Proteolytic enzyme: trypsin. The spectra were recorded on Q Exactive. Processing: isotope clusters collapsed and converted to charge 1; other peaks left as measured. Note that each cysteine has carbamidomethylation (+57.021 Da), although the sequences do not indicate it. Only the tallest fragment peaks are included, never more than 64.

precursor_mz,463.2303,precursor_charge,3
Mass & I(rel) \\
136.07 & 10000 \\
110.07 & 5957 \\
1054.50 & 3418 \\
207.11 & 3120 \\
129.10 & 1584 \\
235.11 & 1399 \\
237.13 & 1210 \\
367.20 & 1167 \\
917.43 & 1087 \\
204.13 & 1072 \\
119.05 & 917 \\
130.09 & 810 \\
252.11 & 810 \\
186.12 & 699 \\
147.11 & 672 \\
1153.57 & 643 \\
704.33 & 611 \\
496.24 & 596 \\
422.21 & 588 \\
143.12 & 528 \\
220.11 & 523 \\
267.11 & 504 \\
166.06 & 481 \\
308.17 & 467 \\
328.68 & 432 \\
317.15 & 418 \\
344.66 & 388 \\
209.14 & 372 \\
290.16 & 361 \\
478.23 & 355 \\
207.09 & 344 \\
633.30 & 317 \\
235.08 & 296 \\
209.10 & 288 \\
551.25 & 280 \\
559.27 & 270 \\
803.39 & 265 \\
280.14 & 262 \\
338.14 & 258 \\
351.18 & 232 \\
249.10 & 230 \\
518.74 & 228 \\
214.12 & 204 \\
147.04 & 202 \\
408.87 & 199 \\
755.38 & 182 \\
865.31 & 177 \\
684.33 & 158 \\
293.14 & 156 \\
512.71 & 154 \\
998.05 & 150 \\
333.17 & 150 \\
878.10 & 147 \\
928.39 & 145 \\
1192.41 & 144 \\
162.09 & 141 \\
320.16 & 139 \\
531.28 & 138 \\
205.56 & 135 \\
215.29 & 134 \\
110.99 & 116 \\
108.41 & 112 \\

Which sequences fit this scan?
YAVHNVAHEYGK
Estimated probability: 99%

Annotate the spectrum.
147.11 -> y(1)+, 204.13 -> y(2)+, 367.20 -> y(3)+, 496.24 -> y(4)+, 633.30 -> y(5)+, 317.15 -> y(5)++, 704.33 -> y(6)+, 803.39 -> y(7)+, 917.43 -> y(8)+, 1054.50 -> y(9)+, 1153.57 -> y(10)+, 408.87 -> y(11)+++, 235.11 -> b(2)+, 293.14 -> b(5)++, 755.38 -> b(7)+, 129.10 -> y(1)-H2O+, 130.09 -> y(1)-NH3+, 186.12 -> y(2)-H2O+, 478.23 -> y(4)-H2O+, 518.74 -> y(9)-H2O++, 207.11 -> a(2)+, 209.10 -> internal AH, 209.14 -> internal VH-CO, 214.12 -> internal NV, 237.13 -> internal VH, 249.10 -> internal HE-H2O, 252.11 -> internal HN, 267.11 -> internal HE, 308.17 -> internal AVH, 338.14 -> internal AHE, 351.18 -> internal VHN, 422.21 -> internal AVHN, 110.07 -> imm. H, 136.07 -> imm. Y